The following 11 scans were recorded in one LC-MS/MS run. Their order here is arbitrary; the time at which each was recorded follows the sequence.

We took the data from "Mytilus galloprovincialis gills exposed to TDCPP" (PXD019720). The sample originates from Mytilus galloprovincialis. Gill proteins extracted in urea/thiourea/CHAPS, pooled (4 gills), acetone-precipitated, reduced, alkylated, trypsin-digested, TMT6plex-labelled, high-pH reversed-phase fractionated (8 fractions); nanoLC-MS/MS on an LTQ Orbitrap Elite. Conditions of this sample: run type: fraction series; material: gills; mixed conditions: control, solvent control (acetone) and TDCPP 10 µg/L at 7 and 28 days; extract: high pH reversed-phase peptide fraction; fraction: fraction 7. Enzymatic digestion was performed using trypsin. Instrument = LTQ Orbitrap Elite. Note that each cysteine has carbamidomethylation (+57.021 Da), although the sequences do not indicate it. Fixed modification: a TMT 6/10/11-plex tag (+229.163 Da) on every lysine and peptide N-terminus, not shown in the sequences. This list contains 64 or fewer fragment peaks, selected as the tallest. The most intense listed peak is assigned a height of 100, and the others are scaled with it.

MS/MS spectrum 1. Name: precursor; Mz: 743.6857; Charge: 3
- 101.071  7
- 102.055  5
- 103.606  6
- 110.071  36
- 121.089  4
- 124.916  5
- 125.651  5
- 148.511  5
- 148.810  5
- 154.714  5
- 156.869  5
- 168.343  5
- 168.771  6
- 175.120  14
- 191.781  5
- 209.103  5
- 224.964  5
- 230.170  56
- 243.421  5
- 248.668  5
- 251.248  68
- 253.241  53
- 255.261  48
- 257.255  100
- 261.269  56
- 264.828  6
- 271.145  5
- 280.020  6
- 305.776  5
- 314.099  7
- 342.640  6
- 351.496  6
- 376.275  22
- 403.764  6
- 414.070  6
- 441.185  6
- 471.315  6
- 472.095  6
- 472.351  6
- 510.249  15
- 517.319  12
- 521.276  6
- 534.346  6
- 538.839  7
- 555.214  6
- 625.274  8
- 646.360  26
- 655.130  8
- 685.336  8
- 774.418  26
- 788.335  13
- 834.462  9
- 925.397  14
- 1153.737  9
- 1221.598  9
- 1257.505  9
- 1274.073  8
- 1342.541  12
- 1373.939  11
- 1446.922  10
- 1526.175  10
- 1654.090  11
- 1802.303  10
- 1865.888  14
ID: LSSEQLSSQDHYDFGMR
ID confidence: high
Peak identities: 101.071 imm. Q | 102.055 imm. E | 110.071 imm. H | 175.120 y1 | 230.170 tag ion | 510.249 y4 | 517.319 b3 | 625.274 y5 | 646.360 b4 | 774.418 b5 | 788.335 y6 | 925.397 y7 | 1342.541 y11
Eluted at 117.7 min

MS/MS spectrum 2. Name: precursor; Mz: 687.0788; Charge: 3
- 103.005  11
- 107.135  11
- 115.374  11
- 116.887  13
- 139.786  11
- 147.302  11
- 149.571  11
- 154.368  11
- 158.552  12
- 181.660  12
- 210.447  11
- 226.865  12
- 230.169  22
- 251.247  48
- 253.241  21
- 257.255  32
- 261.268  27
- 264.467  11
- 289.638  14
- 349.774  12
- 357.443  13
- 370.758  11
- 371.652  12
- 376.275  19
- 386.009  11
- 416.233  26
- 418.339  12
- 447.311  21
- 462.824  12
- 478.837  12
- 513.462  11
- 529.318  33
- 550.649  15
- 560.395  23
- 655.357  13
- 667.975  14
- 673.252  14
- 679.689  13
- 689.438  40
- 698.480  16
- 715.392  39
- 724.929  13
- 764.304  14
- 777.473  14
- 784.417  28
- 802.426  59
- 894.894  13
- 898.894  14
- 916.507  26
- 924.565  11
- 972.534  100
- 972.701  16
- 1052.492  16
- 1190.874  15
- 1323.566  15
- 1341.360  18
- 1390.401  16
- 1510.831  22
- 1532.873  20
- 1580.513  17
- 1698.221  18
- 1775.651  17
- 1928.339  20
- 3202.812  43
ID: ADIWSLGITAIELAK
ID confidence: high
Peak identities: 230.169 tag ion | 376.275 y1 | 416.233 b2 | 447.311 y2 | 529.318 b3 | 560.395 y3 | 689.438 y4 | 715.392 b4 | 784.417 b5-H2O | 802.426 b5 | 972.534 b7
Eluted at 246.9 min

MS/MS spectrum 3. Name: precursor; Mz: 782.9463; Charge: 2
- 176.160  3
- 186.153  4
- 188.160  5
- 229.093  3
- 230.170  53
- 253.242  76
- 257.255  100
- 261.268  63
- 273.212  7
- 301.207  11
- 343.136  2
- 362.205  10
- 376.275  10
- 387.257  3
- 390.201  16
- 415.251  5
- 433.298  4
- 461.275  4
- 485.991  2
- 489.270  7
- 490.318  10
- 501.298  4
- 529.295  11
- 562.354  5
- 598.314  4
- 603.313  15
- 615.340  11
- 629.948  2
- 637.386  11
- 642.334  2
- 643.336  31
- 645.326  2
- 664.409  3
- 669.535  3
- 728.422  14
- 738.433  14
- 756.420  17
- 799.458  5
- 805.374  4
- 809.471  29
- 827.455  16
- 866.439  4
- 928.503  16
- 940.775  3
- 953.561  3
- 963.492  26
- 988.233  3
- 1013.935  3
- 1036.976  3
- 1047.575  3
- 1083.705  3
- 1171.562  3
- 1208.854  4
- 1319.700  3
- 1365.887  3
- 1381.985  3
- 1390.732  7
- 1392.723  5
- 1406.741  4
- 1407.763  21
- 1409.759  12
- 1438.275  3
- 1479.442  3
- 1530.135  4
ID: ANNNIATFGGK
ID confidence: high
Peak identities: 230.170 tag ion | 273.212 a1 | 301.207 b1 | 343.136 internal NNN | 376.275 y1 | 387.257 a2 | 415.251 b2 | 433.298 y2 | 490.318 y3 | 501.298 a3 | 529.295 b3 | 615.340 a4 | 637.386 y4 | 643.336 b4 | 728.422 a5 | 738.433 y5 | 756.420 b5 | 799.458 a6 | 809.471 y6 | 827.455 b6 | 928.503 b7
Eluted at 95.1 min

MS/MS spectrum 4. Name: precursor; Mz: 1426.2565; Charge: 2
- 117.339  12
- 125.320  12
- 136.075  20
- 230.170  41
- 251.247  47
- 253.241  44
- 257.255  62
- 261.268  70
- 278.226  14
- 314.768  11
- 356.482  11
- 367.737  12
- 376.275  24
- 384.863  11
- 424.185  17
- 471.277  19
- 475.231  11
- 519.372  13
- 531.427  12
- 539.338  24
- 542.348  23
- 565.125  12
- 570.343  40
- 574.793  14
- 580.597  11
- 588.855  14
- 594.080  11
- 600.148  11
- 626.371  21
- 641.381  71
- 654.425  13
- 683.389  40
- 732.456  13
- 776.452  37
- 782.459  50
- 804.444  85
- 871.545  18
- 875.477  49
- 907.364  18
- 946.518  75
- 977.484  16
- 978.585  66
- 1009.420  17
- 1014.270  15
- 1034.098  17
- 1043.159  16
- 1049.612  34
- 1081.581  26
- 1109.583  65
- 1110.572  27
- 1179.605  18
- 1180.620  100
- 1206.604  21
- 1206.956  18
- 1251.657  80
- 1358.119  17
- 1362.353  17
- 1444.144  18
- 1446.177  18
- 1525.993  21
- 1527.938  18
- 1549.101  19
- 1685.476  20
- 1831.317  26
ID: GPSVAYAAYAAPYYQAPVVGSYK
ID confidence: high
Peak identities: 136.075 imm. Y | 230.170 tag ion | 376.275 y1 | 424.185 internal PYY | 471.277 b3 | 539.338 y2 | 542.348 a4 | 570.343 b4 | 626.371 y3 | 641.381 b5 | 683.389 y4 | 776.452 a6 | 782.459 y5 | 804.444 b6 | 875.477 b7 | 946.518 b8 | 978.585 y7 | 1049.612 y8 | 1081.581 a9 | 1109.583 b9 | 1180.620 b10 | 1251.657 b11
Eluted at 167.5 min

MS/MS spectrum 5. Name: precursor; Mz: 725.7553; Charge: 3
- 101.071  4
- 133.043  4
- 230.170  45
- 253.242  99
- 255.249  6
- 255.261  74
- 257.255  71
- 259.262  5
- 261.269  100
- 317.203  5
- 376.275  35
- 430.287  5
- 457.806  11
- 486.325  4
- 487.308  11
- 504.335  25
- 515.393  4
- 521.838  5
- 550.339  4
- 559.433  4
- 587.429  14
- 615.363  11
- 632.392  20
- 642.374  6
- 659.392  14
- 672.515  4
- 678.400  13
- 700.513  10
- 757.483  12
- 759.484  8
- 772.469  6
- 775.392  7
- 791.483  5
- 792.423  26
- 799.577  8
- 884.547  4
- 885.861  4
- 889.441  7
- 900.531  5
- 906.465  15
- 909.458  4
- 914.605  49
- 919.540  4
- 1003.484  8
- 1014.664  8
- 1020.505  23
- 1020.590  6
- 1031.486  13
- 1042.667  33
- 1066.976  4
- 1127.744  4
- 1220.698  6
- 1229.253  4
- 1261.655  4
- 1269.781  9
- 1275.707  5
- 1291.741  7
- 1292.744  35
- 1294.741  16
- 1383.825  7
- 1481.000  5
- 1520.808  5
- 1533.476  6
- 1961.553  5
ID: KLVDQINNCQQK
ID confidence: high
Peak identities: 101.071 imm. Q | 133.043 imm. C(cam) | 230.170 tag ion | 376.275 y1 | 457.806 b4 2+ | 486.325 y2-H2O | 487.308 y2-NH3 | 504.335 y2 | 521.838 b5 2+ | 559.433 a1 | 587.429 b1 | 615.363 y3-NH3 | 632.392 y3 | 672.515 a2 | 700.513 b2 | 775.392 y4-NH3 | 792.423 y4 | 799.577 b3 | 889.441 y5-NH3 | 906.465 y5 | 914.605 b4 | 1003.484 y6-NH3 | 1014.664 a5 | 1020.505 y6 | 1042.667 b5 | 1261.655 y8 | 1269.781 b7 | 1383.825 b8
Likely co-fragmented peptide: SITQIQSSK, charge 2, m/z 725.44; its peaks: 430.287 b2 | 550.339 y3 | 659.392 b4 | 678.400 y4 | 791.483 y5 | 900.531 b6 | 919.540 y6 | 1020.590 y7
Eluted at 86.5 min

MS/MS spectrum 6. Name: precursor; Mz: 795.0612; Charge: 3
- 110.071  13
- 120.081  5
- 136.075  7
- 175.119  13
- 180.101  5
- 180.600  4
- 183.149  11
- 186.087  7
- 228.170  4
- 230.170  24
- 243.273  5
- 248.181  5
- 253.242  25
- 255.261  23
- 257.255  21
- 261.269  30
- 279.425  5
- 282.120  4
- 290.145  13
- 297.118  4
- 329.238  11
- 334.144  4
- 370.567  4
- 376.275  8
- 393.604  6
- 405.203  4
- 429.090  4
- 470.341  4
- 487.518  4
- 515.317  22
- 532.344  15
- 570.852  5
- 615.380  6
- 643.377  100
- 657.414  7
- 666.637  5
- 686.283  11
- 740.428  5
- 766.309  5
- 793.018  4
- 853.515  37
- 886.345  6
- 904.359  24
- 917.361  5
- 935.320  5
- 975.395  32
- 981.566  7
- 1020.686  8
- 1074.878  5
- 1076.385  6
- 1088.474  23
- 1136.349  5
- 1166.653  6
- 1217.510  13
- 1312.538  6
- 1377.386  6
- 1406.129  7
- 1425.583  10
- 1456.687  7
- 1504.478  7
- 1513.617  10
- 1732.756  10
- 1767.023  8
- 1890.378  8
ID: VWQPLQANELASMSGHDDR
ID confidence: high
Peak identities: 110.071 imm. H | 175.119 y1 | 186.087 internal AN | 230.170 tag ion | 282.120 internal SGH | 290.145 y2 | 329.238 b1 | 515.317 b2 | 615.380 a3 | 643.377 b3 | 686.283 y6 | 740.428 b4 | 853.515 b5 | 886.345 y8-H2O | 904.359 y8 | 975.395 y9 | 981.566 b6 | 1088.474 y10 | 1166.653 b8 | 1217.510 y11 | 1513.617 y14-NH3
Eluted at 141.2 min

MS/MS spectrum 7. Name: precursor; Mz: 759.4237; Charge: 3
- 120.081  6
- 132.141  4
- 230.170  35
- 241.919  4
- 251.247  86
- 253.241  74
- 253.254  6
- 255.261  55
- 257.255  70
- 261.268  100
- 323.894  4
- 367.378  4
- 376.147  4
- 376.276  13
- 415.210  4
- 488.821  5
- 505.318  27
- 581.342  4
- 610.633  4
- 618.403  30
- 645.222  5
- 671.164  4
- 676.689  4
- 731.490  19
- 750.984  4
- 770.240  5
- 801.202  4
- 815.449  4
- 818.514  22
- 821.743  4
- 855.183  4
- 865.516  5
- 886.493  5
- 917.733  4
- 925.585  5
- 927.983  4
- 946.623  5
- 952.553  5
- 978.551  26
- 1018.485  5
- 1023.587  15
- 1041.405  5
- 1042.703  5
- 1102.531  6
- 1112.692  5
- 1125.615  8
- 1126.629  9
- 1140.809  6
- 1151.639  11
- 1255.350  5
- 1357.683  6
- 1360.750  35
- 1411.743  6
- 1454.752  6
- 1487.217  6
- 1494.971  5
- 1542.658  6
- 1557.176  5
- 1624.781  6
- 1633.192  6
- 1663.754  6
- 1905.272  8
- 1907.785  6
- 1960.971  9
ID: DKYSAQFCSLLEK
ID confidence: high
Peak identities: 120.081 imm. F | 230.170 tag ion | 376.276 y1 | 505.318 y2 | 618.403 y3 | 731.490 y4 | 818.514 y5 | 865.516 b3 | 952.553 b4 | 978.551 y6 | 1023.587 b5 | 1125.615 y7 | 1151.639 b6 | 1411.743 y10
Eluted at 142.2 min

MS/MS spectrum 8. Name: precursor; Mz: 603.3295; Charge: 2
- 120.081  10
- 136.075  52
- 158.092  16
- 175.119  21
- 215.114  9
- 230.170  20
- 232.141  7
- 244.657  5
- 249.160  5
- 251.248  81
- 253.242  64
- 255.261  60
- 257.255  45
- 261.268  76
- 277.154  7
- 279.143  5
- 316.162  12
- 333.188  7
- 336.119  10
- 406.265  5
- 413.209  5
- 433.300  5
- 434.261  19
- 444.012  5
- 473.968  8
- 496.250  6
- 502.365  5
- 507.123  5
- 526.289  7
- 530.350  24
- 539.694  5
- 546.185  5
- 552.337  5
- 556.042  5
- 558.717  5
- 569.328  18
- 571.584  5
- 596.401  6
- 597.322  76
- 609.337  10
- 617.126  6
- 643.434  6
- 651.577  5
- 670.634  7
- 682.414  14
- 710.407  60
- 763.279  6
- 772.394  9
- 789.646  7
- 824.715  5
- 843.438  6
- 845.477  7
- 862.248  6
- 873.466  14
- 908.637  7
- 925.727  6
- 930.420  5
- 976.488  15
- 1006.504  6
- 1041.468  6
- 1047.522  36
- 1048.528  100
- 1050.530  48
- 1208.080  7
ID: GFYLYTGR
ID confidence: high
Peak identities: 120.081 imm. F | 136.075 imm. Y | 158.092 y1-NH3 | 175.119 y1 | 215.114 y2-NH3 | 230.170 tag ion | 232.141 y2 | 316.162 y3-NH3 | 333.188 y3 | 406.265 a2 | 434.261 b2 | 496.250 y4 | 569.328 a3 | 597.322 b3 | 609.337 y5 | 682.414 a4 | 710.407 b4 | 772.394 y6 | 845.477 a5 | 873.466 b5
Eluted at 121.8 min

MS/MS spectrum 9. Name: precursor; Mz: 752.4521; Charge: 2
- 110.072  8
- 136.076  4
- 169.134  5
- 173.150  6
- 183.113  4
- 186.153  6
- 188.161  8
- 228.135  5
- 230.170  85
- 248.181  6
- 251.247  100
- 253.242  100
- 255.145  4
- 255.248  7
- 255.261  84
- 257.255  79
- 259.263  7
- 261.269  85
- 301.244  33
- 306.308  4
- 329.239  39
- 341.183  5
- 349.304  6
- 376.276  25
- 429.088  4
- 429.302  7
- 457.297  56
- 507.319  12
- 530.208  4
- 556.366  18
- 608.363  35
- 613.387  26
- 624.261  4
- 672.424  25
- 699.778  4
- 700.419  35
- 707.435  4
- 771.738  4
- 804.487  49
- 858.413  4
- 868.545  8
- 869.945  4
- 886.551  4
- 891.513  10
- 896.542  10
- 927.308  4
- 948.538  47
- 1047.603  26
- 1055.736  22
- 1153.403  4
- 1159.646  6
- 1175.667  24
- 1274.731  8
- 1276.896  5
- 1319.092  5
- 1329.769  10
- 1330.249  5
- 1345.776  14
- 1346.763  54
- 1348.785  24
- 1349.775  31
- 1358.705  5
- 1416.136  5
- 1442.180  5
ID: VQVGSPVTMK
ID confidence: high
Peak identities: 230.170 tag ion | 301.244 a1 | 329.239 b1 | 341.183 internal VGSP | 376.276 y1 | 429.302 a2 | 457.297 b2 | 507.319 y2 | 556.366 b3 | 608.363 y3 | 613.387 b4 | 672.424 a5 | 700.419 b5 | 707.435 y4 | 804.487 y5 | 868.545 a7 | 891.513 y6 | 896.542 b7 | 948.538 y7 | 1047.603 y8 | 1175.667 y9
Eluted at 107.9 min

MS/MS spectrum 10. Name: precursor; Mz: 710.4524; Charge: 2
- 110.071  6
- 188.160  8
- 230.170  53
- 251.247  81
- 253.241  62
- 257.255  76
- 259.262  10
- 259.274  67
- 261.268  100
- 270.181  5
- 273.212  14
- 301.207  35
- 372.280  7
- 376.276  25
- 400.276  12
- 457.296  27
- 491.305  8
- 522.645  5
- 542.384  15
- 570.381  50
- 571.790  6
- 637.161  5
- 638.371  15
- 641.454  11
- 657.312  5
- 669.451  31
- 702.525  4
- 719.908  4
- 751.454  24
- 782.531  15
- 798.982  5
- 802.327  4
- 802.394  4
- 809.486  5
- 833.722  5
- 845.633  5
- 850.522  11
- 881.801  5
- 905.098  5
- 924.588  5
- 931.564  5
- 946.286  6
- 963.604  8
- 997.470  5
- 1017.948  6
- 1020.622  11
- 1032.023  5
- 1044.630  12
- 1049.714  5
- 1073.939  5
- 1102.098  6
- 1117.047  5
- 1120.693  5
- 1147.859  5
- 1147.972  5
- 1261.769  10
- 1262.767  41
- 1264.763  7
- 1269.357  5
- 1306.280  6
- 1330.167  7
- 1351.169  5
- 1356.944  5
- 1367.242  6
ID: AVGLVLFDK
ID confidence: high
Peak identities: 230.170 tag ion | 270.181 internal VGL | 273.212 a1 | 301.207 b1 | 372.280 a2 | 376.276 y1 | 400.276 b2 | 457.296 b3 | 491.305 y2 | 542.384 a4 | 570.381 b4 | 638.371 y3 | 641.454 a5 | 669.451 b5 | 751.454 y4 | 782.531 b6 | 850.522 y5 | 963.604 y6 | 1020.622 y7 | 1044.630 b8
Eluted at 165.9 min

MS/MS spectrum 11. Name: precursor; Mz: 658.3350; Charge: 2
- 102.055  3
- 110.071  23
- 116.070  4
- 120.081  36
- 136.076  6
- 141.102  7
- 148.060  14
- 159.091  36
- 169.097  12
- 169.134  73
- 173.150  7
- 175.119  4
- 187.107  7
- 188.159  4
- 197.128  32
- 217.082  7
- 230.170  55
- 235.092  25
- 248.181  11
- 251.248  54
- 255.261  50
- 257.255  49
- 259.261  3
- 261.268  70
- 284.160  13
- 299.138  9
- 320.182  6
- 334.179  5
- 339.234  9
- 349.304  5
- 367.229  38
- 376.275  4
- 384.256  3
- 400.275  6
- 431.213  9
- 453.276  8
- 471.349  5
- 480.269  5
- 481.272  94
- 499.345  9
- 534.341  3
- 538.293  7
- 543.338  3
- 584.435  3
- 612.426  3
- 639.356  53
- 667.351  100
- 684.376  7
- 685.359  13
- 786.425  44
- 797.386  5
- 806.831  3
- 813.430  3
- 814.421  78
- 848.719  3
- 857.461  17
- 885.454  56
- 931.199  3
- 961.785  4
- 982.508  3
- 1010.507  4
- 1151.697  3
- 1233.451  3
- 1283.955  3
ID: HNWFAPVSE
ID confidence: high
Peak identities: 102.055 imm. E | 110.071 imm. H | 120.081 imm. F | 141.102 internal AP-CO | 148.060 y1 | 159.091 imm. W | 169.097 internal AP | 169.134 internal PV-CO | 187.107 internal VS | 197.128 internal PV | 217.082 y2-H2O | 230.170 tag ion | 235.092 y2 | 284.160 internal PVS | 339.234 a1 | 367.229 b1 | 431.213 y4 | 453.276 a2 | 481.272 b2 | 639.356 a3 | 667.351 b3 | 786.425 a4 | 797.386 b4-NH3 | 814.421 b4 | 857.461 a5 | 885.454 b5 | 982.508 b6
Eluted at 122.3 min